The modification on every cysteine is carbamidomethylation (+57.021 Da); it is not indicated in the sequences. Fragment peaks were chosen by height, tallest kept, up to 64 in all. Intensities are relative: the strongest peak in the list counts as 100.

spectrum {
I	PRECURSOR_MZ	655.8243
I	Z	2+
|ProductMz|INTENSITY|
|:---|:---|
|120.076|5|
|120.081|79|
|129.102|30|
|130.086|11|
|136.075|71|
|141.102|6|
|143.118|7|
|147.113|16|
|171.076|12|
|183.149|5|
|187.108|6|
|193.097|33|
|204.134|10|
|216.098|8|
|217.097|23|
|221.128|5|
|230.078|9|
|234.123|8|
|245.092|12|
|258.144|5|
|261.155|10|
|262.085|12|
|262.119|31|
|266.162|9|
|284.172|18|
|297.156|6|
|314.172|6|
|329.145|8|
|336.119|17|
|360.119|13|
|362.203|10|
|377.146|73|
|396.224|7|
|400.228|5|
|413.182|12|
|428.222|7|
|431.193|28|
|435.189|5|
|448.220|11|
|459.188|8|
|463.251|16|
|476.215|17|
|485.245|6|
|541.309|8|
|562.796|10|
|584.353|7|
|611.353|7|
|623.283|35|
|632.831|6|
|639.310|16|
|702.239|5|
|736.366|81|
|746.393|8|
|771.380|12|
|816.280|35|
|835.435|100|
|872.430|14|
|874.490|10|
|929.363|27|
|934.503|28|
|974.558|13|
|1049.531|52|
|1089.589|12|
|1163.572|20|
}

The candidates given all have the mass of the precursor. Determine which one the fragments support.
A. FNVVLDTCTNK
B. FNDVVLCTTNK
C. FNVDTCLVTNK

Chosen: B (FNDVVLCTTNK).

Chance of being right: 0.99
Explained peaks:
F immonium	120.081
y(1)-18	129.102
y(1)-17	130.086
y(1)	147.113
int(TN)	216.098
int(ND)	230.078
a(2)	234.123
b(2)-17	245.092
y(2)	261.155
int(CT)	262.085
b(2)	262.119
int(DVV)	314.172
int(NDV)	329.145
b(3)-17	360.119
y(3)	362.203
b(3)	377.146
a(4)	448.220
b(4)-17	459.188
y(4)	463.251
b(4)	476.215
y(5)	623.283
y(6)	736.366
y(7)	835.435
y(8)	934.503
y(9)	1049.531
y(10)	1163.572